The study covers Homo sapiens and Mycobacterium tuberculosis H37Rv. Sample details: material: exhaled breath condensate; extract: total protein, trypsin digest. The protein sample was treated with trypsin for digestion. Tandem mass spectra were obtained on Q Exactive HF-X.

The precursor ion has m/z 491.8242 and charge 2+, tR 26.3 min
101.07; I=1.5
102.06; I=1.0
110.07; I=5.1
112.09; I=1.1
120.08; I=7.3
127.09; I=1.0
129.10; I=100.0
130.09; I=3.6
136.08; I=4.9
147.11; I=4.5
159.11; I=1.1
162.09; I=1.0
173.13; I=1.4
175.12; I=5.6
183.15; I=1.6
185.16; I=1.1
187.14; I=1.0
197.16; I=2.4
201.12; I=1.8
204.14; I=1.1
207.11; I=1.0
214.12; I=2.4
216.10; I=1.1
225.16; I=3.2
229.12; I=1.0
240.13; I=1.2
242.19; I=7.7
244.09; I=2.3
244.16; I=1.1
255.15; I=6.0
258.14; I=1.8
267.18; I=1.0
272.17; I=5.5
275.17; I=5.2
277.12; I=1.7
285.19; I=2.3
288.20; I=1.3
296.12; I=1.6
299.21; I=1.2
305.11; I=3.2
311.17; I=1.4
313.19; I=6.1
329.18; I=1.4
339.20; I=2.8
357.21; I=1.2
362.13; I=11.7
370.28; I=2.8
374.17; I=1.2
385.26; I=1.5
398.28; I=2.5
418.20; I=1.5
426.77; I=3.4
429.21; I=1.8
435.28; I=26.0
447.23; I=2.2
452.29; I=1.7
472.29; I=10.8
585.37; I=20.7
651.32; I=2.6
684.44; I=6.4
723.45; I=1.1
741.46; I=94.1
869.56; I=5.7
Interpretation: IKGVISIPR
Match probability: 99%
Modifications: none; Elemental formula: C45H83N13O11; Monoisotopic mass: 981.6335 Da; Matched intensity: 52%; Cleavages seen: 8 of 8; Source protein: Apolipoprotein B-100 (APOB, P04114); Species: Homo sapiens; Residues the ladder does not order: none
Assignments:
| m/z | ion |
|---|---|
| 175.12 | y1 |
| 272.17 | y2 |
| 385.26 | y3 |
| 472.29 | y4 |
| 585.37 | y5 |
| 684.44 | y6 |
| 741.46 | y7 |
| 869.56 | y8 |
| 435.28 | y8++ |
| 242.19 | b2 |
| 299.21 | b3 |
| 398.28 | b4 |
| 255.15 | y2-NH3 |
| 723.45 | y7-H2O |
| 426.77 | y8-NH3++ |
| 225.16 | b2-NH3 |
| 370.28 | a4 |
| 173.13 | int. IS-CO |
| 201.12 | int. IS |
| 285.19 | int. KGV |
| 357.21 | int. GVIS |
| 112.09 | imm R-NH3 |